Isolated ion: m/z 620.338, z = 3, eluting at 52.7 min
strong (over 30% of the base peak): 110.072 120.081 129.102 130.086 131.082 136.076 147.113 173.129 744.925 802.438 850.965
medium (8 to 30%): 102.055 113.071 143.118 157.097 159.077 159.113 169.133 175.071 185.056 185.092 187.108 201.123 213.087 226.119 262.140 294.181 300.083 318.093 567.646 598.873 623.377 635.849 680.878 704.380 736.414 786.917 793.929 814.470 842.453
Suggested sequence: ASPDYERIINLRHFK, 99%
PTMs: none | Order not shown by the fragments: A1-S2, Y5-E6, R7-I9, N10-H13
Ions assigned: immonium E 102.055, immonium H 110.072, immonium F 120.081, y1-H2O 129.102, y1-NH3 130.086, a2 131.082, immonium Y 136.076, y1 147.113, internal SP-CO 157.097, b2 159.077, internal SP 185.092, internal PD 213.087, y2 294.181, y13(3+) 567.646, y9(2+) 598.873, y11-NH3(2+) 736.414, y11(2+) 744.925, y12-NH3(2+) 793.929, y12(2+) 802.438, y6 814.470, y13-NH3(2+) 842.453, y13(2+) 850.965

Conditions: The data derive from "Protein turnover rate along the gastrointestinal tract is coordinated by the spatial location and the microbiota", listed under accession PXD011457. The origin of the sample is Mus musculus. Sample conditions: fraction: SAX fraction pH 3. The peptides come from proteins digested with trypsin. Fragmentation was carried out by HCD.